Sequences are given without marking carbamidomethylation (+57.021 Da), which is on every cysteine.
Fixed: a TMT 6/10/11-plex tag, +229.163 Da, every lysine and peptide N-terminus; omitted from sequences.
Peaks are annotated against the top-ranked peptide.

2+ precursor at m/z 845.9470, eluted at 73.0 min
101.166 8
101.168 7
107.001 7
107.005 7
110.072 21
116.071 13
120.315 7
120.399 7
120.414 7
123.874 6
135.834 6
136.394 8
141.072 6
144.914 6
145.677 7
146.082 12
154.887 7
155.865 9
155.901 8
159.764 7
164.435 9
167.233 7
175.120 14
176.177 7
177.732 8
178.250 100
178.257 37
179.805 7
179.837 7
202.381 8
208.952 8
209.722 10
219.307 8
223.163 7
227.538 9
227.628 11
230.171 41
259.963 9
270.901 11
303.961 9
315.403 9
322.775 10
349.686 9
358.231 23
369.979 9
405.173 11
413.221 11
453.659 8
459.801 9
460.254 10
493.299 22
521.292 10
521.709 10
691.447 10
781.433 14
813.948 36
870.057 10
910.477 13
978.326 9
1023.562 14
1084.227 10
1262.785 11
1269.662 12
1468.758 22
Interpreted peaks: 175.120 y_1 +R | 460.254 y_4 +GVE | 781.433 y_7 +HLA | 910.477 y_8 +E | 1023.562 y_9 +L | 358.231 b_1 +Q | 521.292 b_2 +Y | 1269.662 y_11-CH4SO | 493.299 a_2 | 813.948 precursor-CH4SO++ | 110.072 imm H | 230.171 cleaved tag
What it could be:
1) QYM[Oxidation]LEHLAGVER	99%
Mods: oxidation on M3 | Calculated monoisotopic mass: 1689.8711 Da | Precursor error: +4.9 ppm | Share of listed intensity explained: 29% | Backbone bonds with an ion: 7 of 11 | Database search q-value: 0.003 | Source protein: GntR domain protein (Dhaf_3405, B8FPJ1) | Neutral mass: 1689.879 Da

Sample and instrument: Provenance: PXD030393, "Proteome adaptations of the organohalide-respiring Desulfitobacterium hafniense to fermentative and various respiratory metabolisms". Sample: Desulfitobacterium hafniense DCB-2. Conditions of this sample: strain: DCB-2; material: cells; extract: OFF-Gel peptide fraction; fraction: 05. The proteins had been digested by trypsin. The spectra come from Orbitrap Fusion Lumos, and fragmentation was by HCD.